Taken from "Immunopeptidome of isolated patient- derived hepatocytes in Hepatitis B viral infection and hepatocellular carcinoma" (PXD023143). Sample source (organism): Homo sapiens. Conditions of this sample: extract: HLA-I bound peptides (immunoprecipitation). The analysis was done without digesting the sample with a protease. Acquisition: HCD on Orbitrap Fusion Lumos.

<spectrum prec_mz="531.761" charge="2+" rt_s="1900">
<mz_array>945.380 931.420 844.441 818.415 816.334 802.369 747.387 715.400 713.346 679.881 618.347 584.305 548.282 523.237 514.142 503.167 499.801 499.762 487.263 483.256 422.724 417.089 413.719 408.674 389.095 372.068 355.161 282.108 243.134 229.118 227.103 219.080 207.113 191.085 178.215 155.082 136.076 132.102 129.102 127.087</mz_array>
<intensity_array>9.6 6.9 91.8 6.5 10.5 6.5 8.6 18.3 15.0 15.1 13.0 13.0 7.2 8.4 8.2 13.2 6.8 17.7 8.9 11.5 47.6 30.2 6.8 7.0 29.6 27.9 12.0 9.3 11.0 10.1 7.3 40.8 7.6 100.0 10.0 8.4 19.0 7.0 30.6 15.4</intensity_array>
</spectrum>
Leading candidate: M(+15.99)APEQKTEL
Assignment confidence: 99%
Elemental formula: C44H75N11O17S | Monoisotopic mass: 1061.5063 Da | Share of listed intensity explained: 58% | Cleavages seen: 5 of 8 | Protein's organism: Homo sapiens | Order not shown by the fragments: M1-A2, Q5-T7
Ions assigned: 191.085 a2 | 844.441 y7 | 422.724 y7(2+) | 219.080 b2 | 499.762 precursor-64(2+) | 713.346 int. PEQKTE | 584.305 int. PEQKT | 618.347 y5 | 355.161 int. PEQ | 483.256 int. PEQK | 243.134 y2-18 | 747.387 y6 | 155.082 b2-64 | 227.103 int. PE | 132.102 y1 | 931.420 b8 | 413.719 y7-18(2+) | 802.369 b7